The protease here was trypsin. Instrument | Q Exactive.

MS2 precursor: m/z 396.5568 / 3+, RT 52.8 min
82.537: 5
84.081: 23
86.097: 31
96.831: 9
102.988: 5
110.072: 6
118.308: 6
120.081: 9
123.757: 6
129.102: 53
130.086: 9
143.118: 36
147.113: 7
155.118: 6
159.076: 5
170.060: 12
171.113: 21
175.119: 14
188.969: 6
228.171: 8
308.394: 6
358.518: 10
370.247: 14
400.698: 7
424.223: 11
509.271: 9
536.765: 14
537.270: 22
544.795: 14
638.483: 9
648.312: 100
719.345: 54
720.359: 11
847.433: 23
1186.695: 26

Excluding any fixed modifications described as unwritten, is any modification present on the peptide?
Modifications to report: none.

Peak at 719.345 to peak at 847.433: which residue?
The residue mass of lysine (K) is 128.095, which matches the gap of 128.088.

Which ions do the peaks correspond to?
175.12 (y1+ +R), 648.31 (y6+), 719.35 (y7+ +A), 847.43 (y8+ +K), 424.22 (y8++), 509.27 (y10++ +AV), 544.80 (y11++ +A), 171.11 (b2+ +VA), 143.12 (a2+), 228.17 (VK internal), 84.08 (Imm-K-NH3), 120.08 (Imm-F)

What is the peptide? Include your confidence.
1) VAAVKAPGFGDR	0.99

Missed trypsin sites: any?
Missed cleavage count: 1; located after K5.

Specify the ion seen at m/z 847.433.
The peak at m/z 847.433 is the ion y8+, which here means the last 8 residues (KAPGFGDR), charge 1+.